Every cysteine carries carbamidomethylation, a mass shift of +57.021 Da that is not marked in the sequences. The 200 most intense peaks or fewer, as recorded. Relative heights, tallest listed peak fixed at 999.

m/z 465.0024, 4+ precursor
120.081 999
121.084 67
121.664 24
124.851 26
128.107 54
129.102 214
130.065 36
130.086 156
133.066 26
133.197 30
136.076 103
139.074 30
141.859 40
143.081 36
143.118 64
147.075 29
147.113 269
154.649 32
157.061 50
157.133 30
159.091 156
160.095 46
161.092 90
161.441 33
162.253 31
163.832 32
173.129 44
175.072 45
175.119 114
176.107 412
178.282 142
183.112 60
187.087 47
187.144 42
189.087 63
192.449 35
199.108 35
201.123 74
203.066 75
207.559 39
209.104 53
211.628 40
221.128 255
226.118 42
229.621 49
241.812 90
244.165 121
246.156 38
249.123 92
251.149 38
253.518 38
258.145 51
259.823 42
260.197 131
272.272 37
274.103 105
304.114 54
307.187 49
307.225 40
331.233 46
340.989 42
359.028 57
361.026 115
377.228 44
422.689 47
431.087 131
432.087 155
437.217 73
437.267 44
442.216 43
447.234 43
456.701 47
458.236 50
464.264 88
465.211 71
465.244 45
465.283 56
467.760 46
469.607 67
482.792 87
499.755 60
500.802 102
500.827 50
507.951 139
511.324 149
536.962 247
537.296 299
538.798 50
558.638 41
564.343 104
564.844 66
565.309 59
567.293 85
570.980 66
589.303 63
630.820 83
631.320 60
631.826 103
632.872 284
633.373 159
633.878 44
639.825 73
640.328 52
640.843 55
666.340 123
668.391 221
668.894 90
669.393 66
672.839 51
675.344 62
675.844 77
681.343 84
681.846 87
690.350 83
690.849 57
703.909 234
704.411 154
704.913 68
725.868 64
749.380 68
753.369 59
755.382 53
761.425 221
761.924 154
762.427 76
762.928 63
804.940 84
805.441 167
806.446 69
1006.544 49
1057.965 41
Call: FTSDAAHELRSPLTALK
Reliability: near certain, 99%
Close rivals: none
Calculated monoisotopic mass: 1855.9792 Da
Precursor error: +0.7 ppm
Bond coverage: 9 of 16
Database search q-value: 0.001
Protein: Sensor protein QseC (qseC, Q8X524)
Taxon: Escherichia coli
Explained peaks: y1 = 147.113, y2 = 260.197, y3 = 331.233, y10^2 = 564.343, y11^2 = 632.872, y12^2 = 668.391, y13^2 = 703.909, y13^3 = 469.607, y14^2 = 761.425, y14^3 = 507.951, y15^2 = 804.940, y15^3 = 536.962, b2 = 249.123, y1-H2O = 129.102, y1-NH3 = 130.086, a2 = 221.128, int. SDA = 274.103, int. TSD = 304.114, imm. F = 120.081, imm. F M+1 = 121.084, y15^3 M+1 = 537.296, y10^2 M+1 = 564.844, y11^2 M+1 = 633.373, y11^2 M+2 = 633.878, y12^2 M+1 = 668.894, y12^2 M+2 = 669.393, y13^2 M+1 = 704.411, y13^2 M+2 = 704.913, y14^2 M+1 = 761.924, y14^2 M+2 = 762.427, y14^2 M+3 = 762.928

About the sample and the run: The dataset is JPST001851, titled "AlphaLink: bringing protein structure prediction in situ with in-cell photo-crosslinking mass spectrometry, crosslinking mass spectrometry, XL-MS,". Species sampled: Escherichia coli. Photo-leucine labelled E. coli UV-crosslinked in cells; membrane enrichment, SDS-PAGE in-gel trypsin digestion, SCX then SEC fractionation; C18 nanoLC on Orbitrap Fusion Lumos, DDA, decision-tree HCD, Orbitrap MS2. The proteins underwent trypsin digestion. Instrument = Orbitrap Fusion Lumos.